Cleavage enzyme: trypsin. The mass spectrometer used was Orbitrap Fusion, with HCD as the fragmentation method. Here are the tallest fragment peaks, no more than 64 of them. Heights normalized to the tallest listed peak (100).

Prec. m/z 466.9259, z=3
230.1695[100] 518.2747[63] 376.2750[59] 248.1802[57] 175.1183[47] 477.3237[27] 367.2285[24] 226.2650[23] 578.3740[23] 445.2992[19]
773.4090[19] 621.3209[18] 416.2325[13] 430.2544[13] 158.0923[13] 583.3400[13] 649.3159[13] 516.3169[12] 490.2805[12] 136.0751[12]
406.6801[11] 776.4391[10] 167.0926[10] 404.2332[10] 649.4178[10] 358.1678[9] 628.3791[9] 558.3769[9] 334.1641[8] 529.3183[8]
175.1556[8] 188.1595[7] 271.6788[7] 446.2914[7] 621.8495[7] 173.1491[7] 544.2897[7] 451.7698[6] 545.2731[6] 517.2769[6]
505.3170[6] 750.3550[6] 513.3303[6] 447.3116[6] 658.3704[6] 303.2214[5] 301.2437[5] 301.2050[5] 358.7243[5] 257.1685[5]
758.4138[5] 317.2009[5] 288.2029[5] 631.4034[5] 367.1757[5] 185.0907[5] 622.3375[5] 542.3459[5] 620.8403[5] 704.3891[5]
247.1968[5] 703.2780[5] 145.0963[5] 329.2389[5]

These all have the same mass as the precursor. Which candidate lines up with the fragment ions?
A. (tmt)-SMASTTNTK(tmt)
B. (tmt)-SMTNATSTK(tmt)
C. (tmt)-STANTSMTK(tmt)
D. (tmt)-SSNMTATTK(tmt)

D
Totals of matched b and y ions: 3 for A, 3 for B, 4 for C and 8 for D.

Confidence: very strong, 99%
Peaks accounted for: tag ion 230.1695, b3 518.2747, y1 376.2750, y2 477.3237, y3 578.3740, a4 621.3209, b4 649.3159, a3 490.2805, b2 404.2332, b5 750.3550, b1 317.2009, y4-H2O 631.4034